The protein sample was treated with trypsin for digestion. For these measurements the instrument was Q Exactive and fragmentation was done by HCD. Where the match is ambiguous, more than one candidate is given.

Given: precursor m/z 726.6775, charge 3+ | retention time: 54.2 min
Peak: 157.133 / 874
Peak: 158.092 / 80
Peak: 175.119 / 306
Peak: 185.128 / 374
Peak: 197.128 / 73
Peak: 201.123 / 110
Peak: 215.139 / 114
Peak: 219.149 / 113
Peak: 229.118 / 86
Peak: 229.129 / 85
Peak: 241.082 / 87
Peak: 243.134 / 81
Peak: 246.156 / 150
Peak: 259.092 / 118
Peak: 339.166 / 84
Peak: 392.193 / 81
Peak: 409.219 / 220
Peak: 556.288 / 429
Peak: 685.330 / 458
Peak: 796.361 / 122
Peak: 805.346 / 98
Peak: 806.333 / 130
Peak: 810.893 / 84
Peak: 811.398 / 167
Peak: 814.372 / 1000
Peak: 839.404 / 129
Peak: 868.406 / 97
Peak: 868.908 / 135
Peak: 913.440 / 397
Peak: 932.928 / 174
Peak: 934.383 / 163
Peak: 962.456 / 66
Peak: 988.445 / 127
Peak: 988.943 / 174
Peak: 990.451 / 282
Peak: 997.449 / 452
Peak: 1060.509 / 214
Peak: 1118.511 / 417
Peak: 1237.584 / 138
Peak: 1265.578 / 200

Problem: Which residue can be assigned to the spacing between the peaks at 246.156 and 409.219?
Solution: The difference is 163.063, which corresponds to tyrosine (Y), residue mass 163.063.

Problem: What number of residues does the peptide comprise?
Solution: Residues: 17.

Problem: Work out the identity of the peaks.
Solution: 175.119 (y1); 246.156 (y2); 409.219 (y3); 556.288 (y4); 685.330 (y5); 814.372 (y6); 913.440 (y7); 1060.509 (y8); 810.893 (y12(2+)); 868.406 (y13(2+)); 932.928 (y14(2+)); 997.449 (y15(2+)); 185.128 (b2); 990.451 (b8); 1118.511 (b9); 1265.578 (b10); 158.092 (y1-17); 229.129 (y2-17); 392.193 (y3-17); 796.361 (y6-18); 988.445 (y15-18(2+)); 988.943 (y15-17(2+)); 157.133 (a2); 962.456 (a8); 1237.584 (a10); 201.123 (int(VE-28)); 215.139 (int(LE-28)); 229.118 (int(VE)); 241.082 (int(EE-18)); 243.134 (int(LE)); 259.092 (int(EE)); 868.908 (y13(2+)+i)

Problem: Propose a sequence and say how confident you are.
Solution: ALEEDRFEQFVEEFYAR - very high

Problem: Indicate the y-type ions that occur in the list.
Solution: y1, y2, y3, y4, y5, y6, y7, y8, y12, y13, y14 and y15.

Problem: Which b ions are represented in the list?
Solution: b2, b8, b9 and b10.

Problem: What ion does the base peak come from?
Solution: That's y6 at m/z 814.372, in other words the last 6 residues (EEFYAR), charge 1+.